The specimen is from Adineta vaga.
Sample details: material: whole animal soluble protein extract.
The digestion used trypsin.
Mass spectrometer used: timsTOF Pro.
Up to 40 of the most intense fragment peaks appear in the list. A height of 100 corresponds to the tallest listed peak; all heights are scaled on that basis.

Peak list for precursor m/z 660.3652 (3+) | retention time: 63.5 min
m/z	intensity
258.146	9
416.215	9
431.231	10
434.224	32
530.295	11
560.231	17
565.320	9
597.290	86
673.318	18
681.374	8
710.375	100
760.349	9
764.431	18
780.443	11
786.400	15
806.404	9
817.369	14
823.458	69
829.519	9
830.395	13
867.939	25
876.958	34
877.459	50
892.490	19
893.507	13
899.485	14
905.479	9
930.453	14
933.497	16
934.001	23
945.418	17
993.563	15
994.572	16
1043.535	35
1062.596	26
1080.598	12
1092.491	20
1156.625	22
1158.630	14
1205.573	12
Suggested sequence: IISNDKDLSGIILYGTEK
ID confidence: firm
Mods: none
Elemental formula: C88H147N21O30
Share of listed intensity explained: 68%
Bond coverage: 10 of 17
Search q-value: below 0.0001
Neutral mass: 1978.074 Da
Order taken from the database: S3-D7, G15-K18
Fragment annotation: y2-H2O (258.146), y4-H2O (416.215), y4 (434.224), y5 (597.290), y6 (710.375), b14-H2O++ (764.431), b7 (786.400), y7 (823.458), y16++ (876.958), y16++ M+1 (877.459), b8 (899.485), y17++ (933.497), y17++ M+1 (934.001), y9 (993.563), y9 M+1 (994.572), b10 (1043.535), y10-H2O (1062.596), y10 (1080.598), b11 (1156.625)